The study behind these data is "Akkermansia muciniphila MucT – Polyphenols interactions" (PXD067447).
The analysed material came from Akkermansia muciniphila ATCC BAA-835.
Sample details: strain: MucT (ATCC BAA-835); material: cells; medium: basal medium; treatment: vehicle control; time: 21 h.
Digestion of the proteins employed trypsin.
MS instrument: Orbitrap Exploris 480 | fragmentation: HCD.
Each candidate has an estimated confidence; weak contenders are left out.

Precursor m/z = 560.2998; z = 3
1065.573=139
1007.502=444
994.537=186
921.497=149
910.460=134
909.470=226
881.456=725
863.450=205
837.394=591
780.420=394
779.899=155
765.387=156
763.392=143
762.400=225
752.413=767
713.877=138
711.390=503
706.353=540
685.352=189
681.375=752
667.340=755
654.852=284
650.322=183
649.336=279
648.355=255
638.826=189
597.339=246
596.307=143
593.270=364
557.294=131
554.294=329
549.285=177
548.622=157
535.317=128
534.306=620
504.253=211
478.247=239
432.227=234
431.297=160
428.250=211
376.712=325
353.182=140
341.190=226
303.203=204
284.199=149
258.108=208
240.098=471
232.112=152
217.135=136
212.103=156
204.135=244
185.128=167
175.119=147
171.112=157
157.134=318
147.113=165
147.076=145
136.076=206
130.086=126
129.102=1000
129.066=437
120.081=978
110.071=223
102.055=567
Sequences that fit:
#1 EQLDKAIEAFCKVGK [0.99]
Calculated mass: 1677.8760 Da | Precursor error: +0.9 ppm | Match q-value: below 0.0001 | From protein: 2-amino-3-ketobutyrate coenzyme A ligase (kbl, B2ULD3) | Position in protein: 379-393 | Taxon: Akkermansia muciniphila
Ions assigned: 129.102: y1-18; 120.081: Imm-F; 752.413: y7; 667.340: b6-18; 681.375: y6; 881.456: y8; 534.306: y5; 102.055: a1; 711.390: y13(2+); 240.098: b2-18; 780.420: b7-18; 554.294: precursor-18(3+); 376.712: y7(2+); 157.134: int. AI-28; 654.852: y12(2+); 597.339: y11(2+); 204.135: y2; 432.227: y8-18(2+); 341.190: y6(2+); 909.470: b8-18; 428.250: int. LDKA; 258.108: b2; 863.450: y8-18; 303.203: y3; 685.352: b6; 994.537: y9; 185.128: int. AI; 147.113: y1; 431.297: y4; 232.112: int. CK; 596.307: b5-18; 353.182: b3-18; 1065.573: y10; 910.460: b8-17; 130.086: y1-17
Likely interfering peptide: IGLMLDMTAR (2+), giving 171.112: b2; 175.119: y1; 284.199: b3; 478.247: y4; 593.270: y5; 706.353: y6; 837.394: y7; 1007.502: y9